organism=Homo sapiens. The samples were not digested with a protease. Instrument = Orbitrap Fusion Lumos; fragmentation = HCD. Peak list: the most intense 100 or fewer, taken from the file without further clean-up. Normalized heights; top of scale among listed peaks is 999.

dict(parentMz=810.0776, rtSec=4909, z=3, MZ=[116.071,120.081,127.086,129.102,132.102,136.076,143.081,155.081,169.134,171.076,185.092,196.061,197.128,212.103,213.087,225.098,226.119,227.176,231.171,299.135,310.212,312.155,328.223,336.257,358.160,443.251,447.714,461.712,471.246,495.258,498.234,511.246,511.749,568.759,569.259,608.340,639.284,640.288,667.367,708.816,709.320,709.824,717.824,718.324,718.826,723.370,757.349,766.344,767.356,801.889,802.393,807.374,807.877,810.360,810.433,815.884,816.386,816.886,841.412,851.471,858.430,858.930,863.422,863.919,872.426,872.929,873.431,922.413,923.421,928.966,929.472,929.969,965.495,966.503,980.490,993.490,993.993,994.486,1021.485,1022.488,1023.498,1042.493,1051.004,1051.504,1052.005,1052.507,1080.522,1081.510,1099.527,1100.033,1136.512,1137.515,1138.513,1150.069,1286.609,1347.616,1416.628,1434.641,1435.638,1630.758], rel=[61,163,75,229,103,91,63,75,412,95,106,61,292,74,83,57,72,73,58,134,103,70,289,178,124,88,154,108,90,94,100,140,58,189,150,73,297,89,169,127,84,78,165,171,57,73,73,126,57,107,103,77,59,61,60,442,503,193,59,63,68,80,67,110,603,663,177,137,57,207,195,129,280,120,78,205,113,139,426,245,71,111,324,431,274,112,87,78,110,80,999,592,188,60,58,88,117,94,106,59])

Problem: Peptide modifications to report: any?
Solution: Nope.

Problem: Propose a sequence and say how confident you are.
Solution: SHREEPWVDPNSPVLLEDPVL
Assignment confidence: near certain, 99%
Could also be: none

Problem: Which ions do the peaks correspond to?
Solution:
- 132.10: y1
- 169.13: internal PV-CO
- 185.09: internal SP
- 197.13: internal PV
- 212.10: internal PN
- 213.09: internal DP
- 225.10: b2
- 227.18: internal LL
- 231.17: y2
- 299.14: internal PNS
- 310.21: y3-H2O
- 312.16: internal VDP
- 328.22: y3
- 358.16: internal LED
- 443.25: y4
- 461.71: b7 2+
- 471.25: internal LLED
- 495.26: internal PNSPV
- 498.23: internal PWVD
- 511.25: b8 2+
- 511.75: b8 2+ isotope
- 568.76: b9 2+
- 569.26: b9 2+ isotope
- 608.34: internal PNSPVL
- 639.28: b5
- 640.29: b5 isotope
- 667.37: y6-H2O
- 708.82: b12-H2O 2+
- 709.32: b12-H2O 2+ isotope
- 709.82: b12-H2O 2+ 2nd isotope
- 717.82: b12 2+
- 718.32: b6-H2O
- 757.35: b13-H2O 2+
- 766.34: b13 2+
- 807.37: b14-NH3 2+
- 807.88: b14-NH3 2+ isotope
- 815.88: b14 2+
- 816.39: b14 2+ isotope
- 816.89: b14 2+ 2nd isotope
- 863.42: b15-H2O 2+
- 863.92: b15-NH3 2+
- 872.43: b15 2+
- 872.93: b15 2+ isotope
- 873.43: b15 2+ 2nd isotope
- 922.41: b7
- 923.42: b7 isotope
- 928.97: b16 2+
- 929.47: b16 2+ isotope
- 929.97: b16 2+ 2nd isotope
- 993.49: b17 2+
- 993.99: b17 2+ isotope
- 994.49: b17 2+ 2nd isotope
- 1021.49: b8
- 1022.49: b8 isotope
- 1023.50: b8 2nd isotope
- 1042.49: b18-NH3 2+
- 1051.00: b18 2+
- 1051.50: b18 2+ isotope
- 1052.01: b18 2+ 2nd isotope
- 1052.51: b18 2+ 3rd isotope
- 1099.53: b19 2+
- 1100.03: b19 2+ isotope
- 1136.51: b9
- 1137.52: b9 isotope
- 1138.51: b9 2nd isotope
- 1347.62: b11
- 1416.63: b12-H2O
- 1434.64: b12
- 1435.64: b12 isotope
- 1630.76: b14

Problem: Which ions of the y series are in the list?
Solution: y1, y2, y3 and y4.